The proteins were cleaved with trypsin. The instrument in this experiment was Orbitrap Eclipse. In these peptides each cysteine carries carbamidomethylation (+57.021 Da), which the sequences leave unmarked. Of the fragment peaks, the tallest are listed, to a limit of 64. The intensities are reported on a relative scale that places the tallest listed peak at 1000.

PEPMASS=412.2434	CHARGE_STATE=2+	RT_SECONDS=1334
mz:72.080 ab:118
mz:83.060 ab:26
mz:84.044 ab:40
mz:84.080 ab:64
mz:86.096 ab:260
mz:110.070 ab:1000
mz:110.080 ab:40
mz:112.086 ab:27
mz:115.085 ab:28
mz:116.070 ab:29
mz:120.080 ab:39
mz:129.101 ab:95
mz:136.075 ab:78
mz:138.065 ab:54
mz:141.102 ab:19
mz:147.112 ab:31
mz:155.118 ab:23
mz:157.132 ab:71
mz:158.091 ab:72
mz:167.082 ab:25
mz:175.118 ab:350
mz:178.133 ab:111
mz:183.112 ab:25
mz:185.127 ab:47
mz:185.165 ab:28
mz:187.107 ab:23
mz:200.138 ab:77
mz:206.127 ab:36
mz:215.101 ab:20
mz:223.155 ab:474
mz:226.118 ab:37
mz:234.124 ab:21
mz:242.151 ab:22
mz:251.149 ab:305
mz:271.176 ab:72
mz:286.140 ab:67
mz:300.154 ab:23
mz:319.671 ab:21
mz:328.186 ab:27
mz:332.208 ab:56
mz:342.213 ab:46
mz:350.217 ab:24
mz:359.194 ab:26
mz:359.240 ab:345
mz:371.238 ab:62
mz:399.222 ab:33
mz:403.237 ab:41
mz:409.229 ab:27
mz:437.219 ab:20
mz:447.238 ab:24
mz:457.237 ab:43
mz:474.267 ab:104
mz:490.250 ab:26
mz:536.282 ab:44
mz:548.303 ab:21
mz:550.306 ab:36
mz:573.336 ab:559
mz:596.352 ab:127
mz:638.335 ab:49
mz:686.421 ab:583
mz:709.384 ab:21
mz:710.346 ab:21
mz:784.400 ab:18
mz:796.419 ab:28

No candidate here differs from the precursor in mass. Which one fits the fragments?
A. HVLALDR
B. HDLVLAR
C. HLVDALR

Option C. Looking at matched b and y ions, we get 5 for A, 3 for B and 8 for C.

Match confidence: almost certain, 99%
Matched peaks: 72.080 is imm V; 86.096 is imm L/I; 110.070 is imm H; 112.086 is imm R-NH3; 157.132 is AL-CO internal; 158.091 is y_1-NH3; 175.118 is y_1; 185.127 is AL internal; 187.107 is VD-CO internal; 215.101 is VD internal; 223.155 is a_2; 251.149 is b_2; 271.176 is y_2-NH3; 286.140 is VDA internal; 300.154 is DAL internal; 328.186 is LVD internal; 332.208 is b_3-H2O; 342.213 is y_3-NH3; 350.217 is b_3; 359.240 is y_3; 399.222 is LVDA internal; 403.237 is precursor-H2O²⁺; 447.238 is b_4-H2O; 457.237 is y_4-NH3; 474.267 is y_4; 536.282 is b_5; 573.336 is y_5; 686.421 is y_6